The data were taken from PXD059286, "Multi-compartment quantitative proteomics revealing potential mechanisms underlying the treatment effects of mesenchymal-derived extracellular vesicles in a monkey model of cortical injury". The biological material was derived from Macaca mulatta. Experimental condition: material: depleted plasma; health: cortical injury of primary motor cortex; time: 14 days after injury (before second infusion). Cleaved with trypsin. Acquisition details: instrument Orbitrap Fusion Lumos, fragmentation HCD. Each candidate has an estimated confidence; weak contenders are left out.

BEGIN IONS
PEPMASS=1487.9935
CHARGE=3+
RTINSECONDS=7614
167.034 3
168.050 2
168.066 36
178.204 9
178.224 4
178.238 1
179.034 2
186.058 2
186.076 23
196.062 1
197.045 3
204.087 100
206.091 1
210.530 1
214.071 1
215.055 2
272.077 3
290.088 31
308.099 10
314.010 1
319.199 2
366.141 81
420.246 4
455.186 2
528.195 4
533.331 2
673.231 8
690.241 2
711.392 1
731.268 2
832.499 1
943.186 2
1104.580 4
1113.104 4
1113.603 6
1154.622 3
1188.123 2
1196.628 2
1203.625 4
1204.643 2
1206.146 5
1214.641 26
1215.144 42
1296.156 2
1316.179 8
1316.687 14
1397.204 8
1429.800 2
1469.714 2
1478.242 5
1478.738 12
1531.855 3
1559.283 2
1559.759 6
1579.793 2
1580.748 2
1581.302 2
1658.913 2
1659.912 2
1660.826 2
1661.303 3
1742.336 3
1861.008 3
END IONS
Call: HN(+2236.76)LTTGATLINEQWLLTTAK 90%
Modified residues: an N-glycan of composition HexNAc4Hex5NeuGc2 on N2
Formula: C183H297N33O94
Calculated mass: 4460.9475 Da
Error: +2.5 ppm
Share of listed intensity explained: 82%
Backbone bonds with an ion: 9 of 19
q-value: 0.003
Species: Macaca mulatta
Measured neutral mass: 4460.959 Da
Residues whose order the peaks leave open: H1-L3, G6-T8, N11-Q13, T18-K20
Peak annotations: 319.199 -> y3 | 420.246 -> y4 | 533.331 -> y5 | 832.499 -> y7 | 1203.625 -> y10 | 1429.800 -> y12 | 1658.913 -> y15 | 1861.008 -> y17 | 1579.793 -> b14 | 168.066 -> oxonium HexNAc-2H2O | 186.076 -> oxonium HexNAc-H2O | 204.087 -> oxonium HexNAc | 290.088 -> oxonium NeuGc-H2O | 308.099 -> oxonium NeuGc | 366.141 -> oxonium HexHexNAc | 528.195 -> oxonium Hex2HexNAc | 1113.104 -> Y0^2 | 1214.641 -> Y1^2 | 1316.179 -> Y2^2 | 1397.204 -> Y3^2 | 1478.242 -> Y4^2 | 1559.283 -> Y5^2 | 1113.603 -> Y0^2 iso1 | 1215.144 -> Y1^2 iso1 | 1316.687 -> Y2^2 iso1 | 1478.738 -> Y4^2 iso1 | 1659.912 -> y15 iso1